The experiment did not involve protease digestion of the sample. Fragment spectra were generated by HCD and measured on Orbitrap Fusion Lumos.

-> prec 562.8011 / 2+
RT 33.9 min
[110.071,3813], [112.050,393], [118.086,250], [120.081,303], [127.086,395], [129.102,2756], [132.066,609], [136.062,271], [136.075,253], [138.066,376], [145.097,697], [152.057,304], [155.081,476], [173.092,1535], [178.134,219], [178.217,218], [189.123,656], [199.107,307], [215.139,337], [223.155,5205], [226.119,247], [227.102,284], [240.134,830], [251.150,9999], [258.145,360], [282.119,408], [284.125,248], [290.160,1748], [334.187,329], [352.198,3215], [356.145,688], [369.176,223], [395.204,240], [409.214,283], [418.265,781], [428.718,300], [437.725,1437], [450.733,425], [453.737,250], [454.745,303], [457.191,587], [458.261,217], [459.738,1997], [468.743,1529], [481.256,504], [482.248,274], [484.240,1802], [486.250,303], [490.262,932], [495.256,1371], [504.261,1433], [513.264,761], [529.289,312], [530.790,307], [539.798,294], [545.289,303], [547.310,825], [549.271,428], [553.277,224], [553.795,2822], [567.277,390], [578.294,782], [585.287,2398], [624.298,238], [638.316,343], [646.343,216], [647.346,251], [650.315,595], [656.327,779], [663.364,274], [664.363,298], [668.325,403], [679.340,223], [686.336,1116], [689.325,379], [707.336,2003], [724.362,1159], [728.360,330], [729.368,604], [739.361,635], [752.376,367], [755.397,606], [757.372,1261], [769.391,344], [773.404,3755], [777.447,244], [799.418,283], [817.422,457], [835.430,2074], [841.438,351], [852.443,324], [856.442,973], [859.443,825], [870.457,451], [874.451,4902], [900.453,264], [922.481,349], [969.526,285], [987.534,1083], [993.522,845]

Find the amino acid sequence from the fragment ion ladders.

Precursor neutral mass is 1123.588 Da (m/z 562.8011, charge state 2+).

y ions read from the C-terminal end; the starting point is water plus a proton (19.018):
y1 118.086: +99.068 = V
y2 189.123: +71.037 = A
y4 418.265: +229.142 = a gap that may be K + T (this step gives no order)
y5 547.310: +129.045 = E
y7 773.404: +226.094 = a gap that may be E + P (this step gives no order)
y8 874.451: +101.047 = T
y9 987.534: +113.083 = L/I
Step from the final y ion to the whole peptide (MH+): 137.06 = H

The b series is read from the N-terminus and starts from a proton (1.007):
b2 251.150: +250.143 = a gap that may be H + L/I (this step gives no order)
b3 352.198: +101.048 = T
b5 578.294: +226.096 = a gap that may be E + P (this step gives no order)
b6 707.336: +129.042 = E
b7 835.430: +128.094 = K
Taking water and the last b ion from MH+ leaves 271.15 = an open gap

Joining the ladders at b 835.430 and y 189.123: 101.05 = T

What the steps support is HLT[226.096]EKTAV; they leave the rest open. L stands for leucine or isoleucine, which have the same mass.

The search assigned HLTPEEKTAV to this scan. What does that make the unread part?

226.096 Da is PE, whose residues add up to 226.095.
The peptide's calculated mass is 1123.587 Da.

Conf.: confident
Assigned peaks:
- imm H, 110.071
- y(1), 118.086
- int(TA-CO), 145.097
- int(TA-H2O), 155.081
- int(TA), 173.092
- y(2), 189.123
- int(TP), 199.107
- int(LT), 215.139
- a(2), 223.155
- int(PE), 227.102
- int(EK-H2O), 240.134
- b(2), 251.150
- int(EK), 258.145
- b(3)-H2O, 334.187
- b(3), 352.198
- int(PEE), 356.145
- b(7)-H2O++, 409.214
- y(4), 418.265
- y(8)++, 437.725
- int(TPEE), 457.191
- b(8)-H2O++, 459.738
- b(8)++, 468.743
- int(PEEK), 484.240
- b(9)-H2O++, 495.256
- b(9)++, 504.261
- y(5), 547.310
- p-H2O++, 553.795
- b(5), 578.294
- int(PEEKT), 585.287
- int(PEEKTA), 656.327
- a(6), 679.340
- b(6)-H2O, 689.325
- b(6), 707.336
- y(7)-H2O, 755.397
- y(7), 773.404
- b(7)-H2O, 817.422
- b(7), 835.430
- y(8)-H2O, 856.442
- y(8), 874.451
- y(9)-H2O, 969.526
- y(9), 987.534